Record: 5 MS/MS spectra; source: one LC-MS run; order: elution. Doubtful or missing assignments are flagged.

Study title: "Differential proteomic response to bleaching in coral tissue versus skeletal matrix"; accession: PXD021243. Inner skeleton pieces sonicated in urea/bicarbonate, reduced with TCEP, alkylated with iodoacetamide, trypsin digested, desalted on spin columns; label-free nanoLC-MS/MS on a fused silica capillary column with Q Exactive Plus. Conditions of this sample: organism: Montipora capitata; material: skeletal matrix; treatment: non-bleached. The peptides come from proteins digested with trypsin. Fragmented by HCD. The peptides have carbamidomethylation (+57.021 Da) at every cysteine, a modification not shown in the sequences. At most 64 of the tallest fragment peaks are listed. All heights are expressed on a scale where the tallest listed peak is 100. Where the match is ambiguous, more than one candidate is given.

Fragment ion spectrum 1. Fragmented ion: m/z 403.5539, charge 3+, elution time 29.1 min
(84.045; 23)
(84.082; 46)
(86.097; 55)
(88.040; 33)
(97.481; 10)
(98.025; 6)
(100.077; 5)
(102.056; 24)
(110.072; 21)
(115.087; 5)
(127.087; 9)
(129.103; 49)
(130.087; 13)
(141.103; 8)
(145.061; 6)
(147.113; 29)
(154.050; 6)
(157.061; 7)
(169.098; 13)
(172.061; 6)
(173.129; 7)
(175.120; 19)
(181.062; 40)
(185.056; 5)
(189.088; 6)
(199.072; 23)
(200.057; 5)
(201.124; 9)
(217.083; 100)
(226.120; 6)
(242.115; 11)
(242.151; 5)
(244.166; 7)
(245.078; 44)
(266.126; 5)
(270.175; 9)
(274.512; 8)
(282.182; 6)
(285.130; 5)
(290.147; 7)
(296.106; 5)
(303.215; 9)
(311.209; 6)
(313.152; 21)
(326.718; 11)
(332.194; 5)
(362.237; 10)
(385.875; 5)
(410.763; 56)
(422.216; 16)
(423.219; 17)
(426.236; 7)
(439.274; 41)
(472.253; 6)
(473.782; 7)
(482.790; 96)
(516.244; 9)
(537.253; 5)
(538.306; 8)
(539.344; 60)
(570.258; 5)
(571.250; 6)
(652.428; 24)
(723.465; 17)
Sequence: DESGPAIVHRK
Confidence in the match: secure, 99%
Mods: none | Elemental formula: C51H85N17O17 | Cleavages seen: 8 of 10 | Order not fixed by the main ion series: D1-E2, V8-H9
Peak identities:
(84.045; 23) immonium E-H2O
(84.082; 46) immonium K-NH3
(86.097; 55) immonium L/I
(88.040; 33) a(1)
(97.481; 10) unassigned
(98.025; 6) unassigned
(100.077; 5) unassigned
(102.056; 24) immonium E
(110.072; 21) immonium H
(115.087; 5) unassigned
(127.087; 9) unassigned
(129.103; 49) y(1)-H2O
(130.087; 13) y(1)-NH3
(141.103; 8) int(PA-CO)
(145.061; 6) int(SG)
(147.113; 29) y(1)
(154.050; 6) unassigned
(157.061; 7) unassigned
(169.098; 13) int(PA)
(172.061; 6) unassigned
(173.129; 7) unassigned
(175.120; 19) unassigned
(181.062; 40) unassigned
(185.056; 5) unassigned
(189.088; 6) unassigned
(199.072; 23) unassigned
(200.057; 5) unassigned
(201.124; 9) unassigned
(217.083; 100) a(2)
(226.120; 6) int(GPA)
(242.115; 11) int(SGP)
(242.151; 5) unassigned
(244.166; 7) unassigned
(245.078; 44) b(2)
(266.126; 5) unassigned
(270.175; 9) y(4) 2+
(274.512; 8) unassigned
(282.182; 6) int(PAI)
(285.130; 5) unassigned
(290.147; 7) unassigned
(296.106; 5) unassigned
(303.215; 9) y(2)
(311.209; 6) unassigned
(313.152; 21) int(SGPA)
(326.718; 11) y(5) 2+
(332.194; 5) unassigned
(362.237; 10) y(6) 2+
(385.875; 5) unassigned
(410.763; 56) y(7) 2+
(422.216; 16) unassigned
(423.219; 17) unassigned
(426.236; 7) unassigned
(439.274; 41) y(8) 2+
(472.253; 6) unassigned
(473.782; 7) y(9)-H2O 2+
(482.790; 96) y(9) 2+
(516.244; 9) unassigned
(537.253; 5) unassigned
(538.306; 8) y(10)-H2O 2+
(539.344; 60) y(4)
(570.258; 5) unassigned
(571.250; 6) unassigned
(652.428; 24) y(5)
(723.465; 17) y(6)

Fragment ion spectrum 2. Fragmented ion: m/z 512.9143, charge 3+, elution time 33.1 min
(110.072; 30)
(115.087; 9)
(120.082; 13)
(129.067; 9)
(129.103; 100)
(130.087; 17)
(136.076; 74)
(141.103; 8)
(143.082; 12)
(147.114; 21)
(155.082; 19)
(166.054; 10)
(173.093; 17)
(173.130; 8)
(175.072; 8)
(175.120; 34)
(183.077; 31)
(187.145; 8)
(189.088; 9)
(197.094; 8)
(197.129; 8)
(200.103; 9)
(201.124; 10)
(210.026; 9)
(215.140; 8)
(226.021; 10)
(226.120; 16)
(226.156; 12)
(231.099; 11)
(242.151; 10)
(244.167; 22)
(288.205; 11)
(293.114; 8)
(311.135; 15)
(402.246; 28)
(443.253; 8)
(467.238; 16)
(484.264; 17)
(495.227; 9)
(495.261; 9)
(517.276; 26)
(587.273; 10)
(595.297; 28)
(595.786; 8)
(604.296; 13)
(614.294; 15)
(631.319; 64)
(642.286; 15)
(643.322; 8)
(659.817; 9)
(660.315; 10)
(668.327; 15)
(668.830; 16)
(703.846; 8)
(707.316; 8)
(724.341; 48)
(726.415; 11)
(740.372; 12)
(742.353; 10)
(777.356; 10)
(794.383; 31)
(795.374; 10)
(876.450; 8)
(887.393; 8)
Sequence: EAQRQEYNDNLR with an M+1 precursor
Confidence in the match: secure, 99%
Mods: none | Elemental formula: C62H98N22O24 | Cleavages seen: 9 of 11 | Order not fixed by the main ion series: R4-E6
Peak identities:
(110.072; 30) unassigned
(115.087; 9) unassigned
(120.082; 13) unassigned
(129.067; 9) unassigned
(129.103; 100) unassigned
(130.087; 17) unassigned
(136.076; 74) immonium Y
(141.103; 8) unassigned
(143.082; 12) unassigned
(147.114; 21) unassigned
(155.082; 19) unassigned
(166.054; 10) unassigned
(173.093; 17) a(2)
(173.130; 8) unassigned
(175.072; 8) unassigned
(175.120; 34) y(1)
(183.077; 31) b(2)-H2O
(187.145; 8) unassigned
(189.088; 9) unassigned
(197.094; 8) unassigned
(197.129; 8) unassigned
(200.103; 9) int(AQ)
(201.124; 10) unassigned
(210.026; 9) unassigned
(215.140; 8) unassigned
(226.021; 10) unassigned
(226.120; 16) unassigned
(226.156; 12) unassigned
(231.099; 11) unassigned
(242.151; 10) unassigned
(244.167; 22) unassigned
(288.205; 11) y(2)
(293.114; 8) int(EY)
(311.135; 15) b(3)-H2O
(402.246; 28) y(3)
(443.253; 8) unassigned
(467.238; 16) b(4)-H2O
(484.264; 17) int(AQRQ)
(495.227; 9) unassigned
(495.261; 9) unassigned
(517.276; 26) y(4)
(587.273; 10) unassigned
(595.297; 28) b(5)-H2O
(595.786; 8) y(9)-NH3 2+
(604.296; 13) y(9) 2+
(614.294; 15) y(5)-NH3
(631.319; 64) y(5)
(642.286; 15) unassigned
(643.322; 8) unassigned
(659.817; 9) y(10)-NH3 2+
(660.315; 10) y(10)-NH3 2+ M+1
(668.327; 15) y(10) 2+
(668.830; 16) y(10) 2+ M+1
(703.846; 8) y(11) 2+
(707.316; 8) unassigned
(724.341; 48) b(6)-H2O
(726.415; 11) unassigned
(740.372; 12) unassigned
(742.353; 10) b(6)
(777.356; 10) y(6)-NH3
(794.383; 31) y(6)
(795.374; 10) unassigned
(876.450; 8) unassigned
(887.393; 8) unassigned

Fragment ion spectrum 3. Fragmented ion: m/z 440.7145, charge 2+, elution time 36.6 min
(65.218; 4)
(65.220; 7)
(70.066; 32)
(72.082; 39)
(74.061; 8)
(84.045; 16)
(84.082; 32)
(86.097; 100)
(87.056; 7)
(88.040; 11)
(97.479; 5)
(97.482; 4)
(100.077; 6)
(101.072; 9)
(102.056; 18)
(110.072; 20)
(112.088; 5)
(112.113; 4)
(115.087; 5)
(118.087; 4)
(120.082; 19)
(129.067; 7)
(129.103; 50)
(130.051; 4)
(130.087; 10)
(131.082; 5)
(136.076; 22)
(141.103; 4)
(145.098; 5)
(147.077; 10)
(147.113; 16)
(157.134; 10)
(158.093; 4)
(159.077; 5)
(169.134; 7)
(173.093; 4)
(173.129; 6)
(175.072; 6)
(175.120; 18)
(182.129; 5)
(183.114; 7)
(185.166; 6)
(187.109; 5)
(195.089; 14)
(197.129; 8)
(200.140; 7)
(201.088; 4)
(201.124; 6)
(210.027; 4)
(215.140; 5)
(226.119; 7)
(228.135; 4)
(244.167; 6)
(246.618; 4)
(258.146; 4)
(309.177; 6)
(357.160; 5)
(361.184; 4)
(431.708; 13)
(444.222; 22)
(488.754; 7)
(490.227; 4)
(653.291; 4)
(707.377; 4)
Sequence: QVYEGER
Confidence in the match: favoured, 65%
Peak identities:
(65.218; 4) unassigned
(65.220; 7) unassigned
(70.066; 32) unassigned
(72.082; 39) immonium V
(74.061; 8) unassigned
(84.045; 16) immonium E-H2O
(84.082; 32) unassigned
(86.097; 100) unassigned
(87.056; 7) unassigned
(88.040; 11) unassigned
(97.479; 5) unassigned
(97.482; 4) unassigned
(100.077; 6) unassigned
(101.072; 9) a(1)
(102.056; 18) immonium E
(110.072; 20) unassigned
(112.088; 5) immonium R-NH3
(112.113; 4) unassigned
(115.087; 5) unassigned
(118.087; 4) unassigned
(120.082; 19) unassigned
(129.067; 7) unassigned
(129.103; 50) unassigned
(130.051; 4) unassigned
(130.087; 10) unassigned
(131.082; 5) unassigned
(136.076; 22) immonium Y
(141.103; 4) unassigned
(145.098; 5) unassigned
(147.077; 10) unassigned
(147.113; 16) unassigned
(157.134; 10) unassigned
(158.093; 4) y(1)-NH3
(159.077; 5) unassigned
(169.134; 7) unassigned
(173.093; 4) unassigned
(173.129; 6) unassigned
(175.072; 6) unassigned
(175.120; 18) y(1)
(182.129; 5) unassigned
(183.114; 7) unassigned
(185.166; 6) unassigned
(187.109; 5) unassigned
(195.089; 14) unassigned
(197.129; 8) unassigned
(200.140; 7) a(2)
(201.088; 4) unassigned
(201.124; 6) unassigned
(210.027; 4) unassigned
(215.140; 5) unassigned
(226.119; 7) unassigned
(228.135; 4) b(2)
(244.167; 6) unassigned
(246.618; 4) unassigned
(258.146; 4) unassigned
(309.177; 6) unassigned
(357.160; 5) unassigned
(361.184; 4) y(3)
(431.708; 13) parent-H2O 2+
(444.222; 22) unassigned
(488.754; 7) unassigned
(490.227; 4) y(4)
(653.291; 4) y(5)
(707.377; 4) unassigned

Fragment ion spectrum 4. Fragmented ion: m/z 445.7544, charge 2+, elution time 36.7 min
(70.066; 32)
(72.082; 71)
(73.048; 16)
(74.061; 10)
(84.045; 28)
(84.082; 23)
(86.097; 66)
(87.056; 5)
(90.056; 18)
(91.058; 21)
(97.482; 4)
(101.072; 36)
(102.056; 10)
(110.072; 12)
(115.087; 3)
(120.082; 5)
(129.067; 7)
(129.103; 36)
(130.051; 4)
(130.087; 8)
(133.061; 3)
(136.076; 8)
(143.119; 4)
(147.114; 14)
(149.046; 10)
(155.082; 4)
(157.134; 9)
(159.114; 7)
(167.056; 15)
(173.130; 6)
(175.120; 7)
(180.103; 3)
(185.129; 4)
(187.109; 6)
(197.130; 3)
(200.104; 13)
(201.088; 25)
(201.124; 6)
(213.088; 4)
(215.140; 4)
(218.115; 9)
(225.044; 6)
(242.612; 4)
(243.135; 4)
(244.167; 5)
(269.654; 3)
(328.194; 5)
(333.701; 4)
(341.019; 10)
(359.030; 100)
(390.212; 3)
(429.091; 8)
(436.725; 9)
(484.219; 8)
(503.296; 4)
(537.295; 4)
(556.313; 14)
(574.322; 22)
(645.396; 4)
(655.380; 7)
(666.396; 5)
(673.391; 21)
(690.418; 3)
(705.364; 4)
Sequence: KGSITSVQA
Confidence in the match: uncertain, 50%
Peak identities:
(70.066; 32) unassigned
(72.082; 71) immonium V
(73.048; 16) unassigned
(74.061; 10) immonium T
(84.045; 28) immonium Q-NH3
(84.082; 23) immonium K-NH3
(86.097; 66) immonium L/I
(87.056; 5) unassigned
(90.056; 18) y(1)
(91.058; 21) unassigned
(97.482; 4) unassigned
(101.072; 36) immonium Q
(102.056; 10) unassigned
(110.072; 12) unassigned
(115.087; 3) unassigned
(120.082; 5) unassigned
(129.067; 7) unassigned
(129.103; 36) unassigned
(130.051; 4) unassigned
(130.087; 8) unassigned
(133.061; 3) unassigned
(136.076; 8) unassigned
(143.119; 4) unassigned
(147.114; 14) unassigned
(149.046; 10) unassigned
(155.082; 4) unassigned
(157.134; 9) unassigned
(159.114; 7) unassigned
(167.056; 15) unassigned
(173.130; 6) unassigned
(175.120; 7) unassigned
(180.103; 3) unassigned
(185.129; 4) unassigned
(187.109; 6) unassigned
(197.130; 3) unassigned
(200.104; 13) y(2)-H2O
(201.088; 25) y(2)-NH3
(201.124; 6) unassigned
(213.088; 4) unassigned
(215.140; 4) unassigned
(218.115; 9) y(2)
(225.044; 6) unassigned
(242.612; 4) unassigned
(243.135; 4) unassigned
(244.167; 5) unassigned
(269.654; 3) unassigned
(328.194; 5) b(7)-H2O 2+
(333.701; 4) unassigned
(341.019; 10) unassigned
(359.030; 100) unassigned
(390.212; 3) unassigned
(429.091; 8) unassigned
(436.725; 9) unassigned
(484.219; 8) unassigned
(503.296; 4) unassigned
(537.295; 4) unassigned
(556.313; 14) b(6)-H2O
(574.322; 22) b(6)
(645.396; 4) a(7)
(655.380; 7) b(7)-H2O
(666.396; 5) unassigned
(673.391; 21) b(7)
(690.418; 3) unassigned
(705.364; 4) unassigned

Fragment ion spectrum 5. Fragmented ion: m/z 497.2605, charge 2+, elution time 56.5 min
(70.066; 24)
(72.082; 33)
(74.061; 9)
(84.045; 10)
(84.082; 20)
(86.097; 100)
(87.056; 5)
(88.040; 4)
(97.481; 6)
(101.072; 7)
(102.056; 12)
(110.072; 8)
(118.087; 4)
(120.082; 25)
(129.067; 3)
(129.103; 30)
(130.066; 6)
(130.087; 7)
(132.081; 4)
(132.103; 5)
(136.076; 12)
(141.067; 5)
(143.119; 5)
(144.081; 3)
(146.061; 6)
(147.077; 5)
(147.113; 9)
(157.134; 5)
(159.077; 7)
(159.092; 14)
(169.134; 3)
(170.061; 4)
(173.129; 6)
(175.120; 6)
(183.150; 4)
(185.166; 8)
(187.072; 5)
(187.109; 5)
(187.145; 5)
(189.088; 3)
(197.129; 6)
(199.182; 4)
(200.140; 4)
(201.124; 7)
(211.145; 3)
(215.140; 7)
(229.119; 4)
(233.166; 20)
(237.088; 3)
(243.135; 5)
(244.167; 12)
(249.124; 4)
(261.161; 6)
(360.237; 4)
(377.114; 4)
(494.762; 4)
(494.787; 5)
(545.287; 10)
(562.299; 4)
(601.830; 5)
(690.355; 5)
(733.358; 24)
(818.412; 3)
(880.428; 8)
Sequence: IFSECLPK
Confidence in the match: uncertain, 50%
Peak identities:
(70.066; 24) immonium P
(72.082; 33) unassigned
(74.061; 9) unassigned
(84.045; 10) immonium E-H2O
(84.082; 20) immonium K-NH3
(86.097; 100) immonium L/I
(87.056; 5) unassigned
(88.040; 4) unassigned
(97.481; 6) unassigned
(101.072; 7) unassigned
(102.056; 12) immonium E
(110.072; 8) unassigned
(118.087; 4) unassigned
(120.082; 25) immonium F
(129.067; 3) unassigned
(129.103; 30) y(1)-H2O
(130.066; 6) unassigned
(130.087; 7) y(1)-NH3
(132.081; 4) unassigned
(132.103; 5) unassigned
(136.076; 12) unassigned
(141.067; 5) unassigned
(143.119; 5) unassigned
(144.081; 3) unassigned
(146.061; 6) unassigned
(147.077; 5) unassigned
(147.113; 9) y(1)
(157.134; 5) unassigned
(159.077; 7) unassigned
(159.092; 14) unassigned
(169.134; 3) unassigned
(170.061; 4) unassigned
(173.129; 6) unassigned
(175.120; 6) unassigned
(183.150; 4) unassigned
(185.166; 8) unassigned
(187.072; 5) unassigned
(187.109; 5) unassigned
(187.145; 5) unassigned
(189.088; 3) unassigned
(197.129; 6) unassigned
(199.182; 4) unassigned
(200.140; 4) unassigned
(201.124; 7) unassigned
(211.145; 3) unassigned
(215.140; 7) unassigned
(229.119; 4) unassigned
(233.166; 20) a(2)
(237.088; 3) unassigned
(243.135; 5) unassigned
(244.167; 12) y(2)
(249.124; 4) unassigned
(261.161; 6) b(2)
(360.237; 4) unassigned
(377.114; 4) int(SEC)
(494.762; 4) unassigned
(494.787; 5) unassigned
(545.287; 10) unassigned
(562.299; 4) unassigned
(601.830; 5) unassigned
(690.355; 5) unassigned
(733.358; 24) y(6)
(818.412; 3) unassigned
(880.428; 8) y(7)